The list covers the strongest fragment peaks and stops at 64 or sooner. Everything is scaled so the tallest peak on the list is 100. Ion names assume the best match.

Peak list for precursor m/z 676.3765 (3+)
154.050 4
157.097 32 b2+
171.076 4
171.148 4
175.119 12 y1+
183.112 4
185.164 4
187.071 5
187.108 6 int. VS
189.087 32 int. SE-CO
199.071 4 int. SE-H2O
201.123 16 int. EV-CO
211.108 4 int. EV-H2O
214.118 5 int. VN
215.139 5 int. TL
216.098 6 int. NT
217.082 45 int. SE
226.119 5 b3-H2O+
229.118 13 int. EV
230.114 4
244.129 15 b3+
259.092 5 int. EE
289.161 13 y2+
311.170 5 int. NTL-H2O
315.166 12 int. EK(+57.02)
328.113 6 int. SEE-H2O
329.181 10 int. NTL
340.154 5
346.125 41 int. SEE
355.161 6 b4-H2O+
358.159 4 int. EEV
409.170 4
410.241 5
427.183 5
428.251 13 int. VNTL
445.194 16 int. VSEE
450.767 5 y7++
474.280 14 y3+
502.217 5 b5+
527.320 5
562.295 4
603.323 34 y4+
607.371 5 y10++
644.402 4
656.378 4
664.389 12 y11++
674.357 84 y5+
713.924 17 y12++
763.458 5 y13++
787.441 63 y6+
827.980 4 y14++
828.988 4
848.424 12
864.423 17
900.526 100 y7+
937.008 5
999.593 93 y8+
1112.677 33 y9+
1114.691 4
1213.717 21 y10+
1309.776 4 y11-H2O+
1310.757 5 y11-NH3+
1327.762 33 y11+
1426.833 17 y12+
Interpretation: GVSEEVVNTLVLLAEK(+57.02)NR, fairly confident
Modifications: carbamidomethylation on K16; Elemental formula: C87H151N25O30; Calculated monoisotopic mass: 2026.1059 Da; Precursor mass error: +0.9 ppm; Bonds covered: 16 of 17; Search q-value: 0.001; Protein: ATP synthase subunit delta (atpH, Q6MGM4); Measured neutral mass: 2026.108 Da; Order taken from the database: G1-V2

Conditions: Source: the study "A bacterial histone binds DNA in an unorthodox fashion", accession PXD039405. Conditions of this sample: organism: Bdellovibrio bacteriovorus; material: cells; extract: whole cell extract; method: Q Exactive, HCD, 120 min gradient. The proteins were cleaved with trypsin. The fragmentation method was HCD.